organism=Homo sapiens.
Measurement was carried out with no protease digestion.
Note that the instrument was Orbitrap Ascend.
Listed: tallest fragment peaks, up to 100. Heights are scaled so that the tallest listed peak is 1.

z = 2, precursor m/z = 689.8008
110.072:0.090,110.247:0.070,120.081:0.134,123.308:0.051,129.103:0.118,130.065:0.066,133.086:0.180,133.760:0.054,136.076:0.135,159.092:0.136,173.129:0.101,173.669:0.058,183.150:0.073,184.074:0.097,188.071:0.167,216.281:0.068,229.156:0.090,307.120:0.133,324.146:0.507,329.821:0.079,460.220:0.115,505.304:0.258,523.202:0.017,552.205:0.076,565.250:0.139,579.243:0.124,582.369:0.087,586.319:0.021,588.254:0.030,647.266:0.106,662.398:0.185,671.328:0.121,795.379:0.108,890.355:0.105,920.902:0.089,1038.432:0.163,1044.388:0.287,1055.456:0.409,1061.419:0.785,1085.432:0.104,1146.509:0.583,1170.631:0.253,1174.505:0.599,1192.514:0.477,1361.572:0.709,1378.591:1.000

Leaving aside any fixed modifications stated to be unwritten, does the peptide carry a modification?
No, there is none to report.

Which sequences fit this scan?
WHDEQGHNGLW (confidence 0.99)

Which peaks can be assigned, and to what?
110.072: immonium H, 159.092: immonium W, 324.146: b2+, 579.243: b10-NH3++, 890.355: b7+, 1038.432: y9-NH3+, 1044.388: b9-NH3+, 1055.456: y9+, 1061.419: b9+, 1146.509: a10+, 1174.505: b10+, 1192.514: y10+, 1378.591: parent+

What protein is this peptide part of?
Importin-9 (IPO9, Q96P70), residues 731 to 741.